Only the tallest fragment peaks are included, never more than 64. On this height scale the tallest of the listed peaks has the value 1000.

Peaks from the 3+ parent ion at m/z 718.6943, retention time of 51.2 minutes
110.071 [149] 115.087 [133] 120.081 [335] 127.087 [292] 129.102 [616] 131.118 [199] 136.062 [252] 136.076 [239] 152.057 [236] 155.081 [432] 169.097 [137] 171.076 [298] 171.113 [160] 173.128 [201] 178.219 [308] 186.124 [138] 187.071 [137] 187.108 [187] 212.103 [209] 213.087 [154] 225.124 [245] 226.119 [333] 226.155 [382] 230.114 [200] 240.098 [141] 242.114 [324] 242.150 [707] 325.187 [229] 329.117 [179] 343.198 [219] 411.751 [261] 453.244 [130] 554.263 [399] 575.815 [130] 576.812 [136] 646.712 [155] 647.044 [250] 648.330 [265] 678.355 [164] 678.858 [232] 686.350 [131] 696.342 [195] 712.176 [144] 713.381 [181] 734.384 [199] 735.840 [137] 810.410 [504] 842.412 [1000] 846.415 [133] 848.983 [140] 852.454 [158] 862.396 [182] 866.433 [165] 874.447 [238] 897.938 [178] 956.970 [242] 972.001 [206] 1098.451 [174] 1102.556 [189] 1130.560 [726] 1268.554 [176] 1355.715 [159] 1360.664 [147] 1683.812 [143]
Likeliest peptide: IQTQPGYANTLRDAAPKM(ox)Y (probable)
Modified residues: oxidation on M18
Formula: C94H148N26O30S
Theoretical neutral mass: 2153.0575 Da
Precursor error: +1.6 ppm
Share of listed intensity explained: 31%
Bond coverage: 7 of 18
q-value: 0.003
From protein: Solute carrier family 25 member 3 (SLC25A3, Q00325)
Neutral mass: 2153.061 Da
Identified fragments: y2 = 329.117; y4 = 554.263; y6 = 696.342; y11++ = 648.330; y15 = 1683.812; y15++ = 842.412; y17++ = 956.970; b2 = 242.150; b3 = 343.198; y15-CH4SO++ = 810.410; y16-NH3++ = 897.938; b2-NH3 = 225.124; b3-H2O = 325.187; b4-H2O = 453.244; imm(Y) = 136.076

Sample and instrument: The sample was sourced from Homo sapiens. Experimental condition: extract: HLA-I bound peptides (immunoprecipitation). Which protease was used? None; the peptides were measured undigested. These are HCD spectra acquired on Orbitrap Fusion Lumos.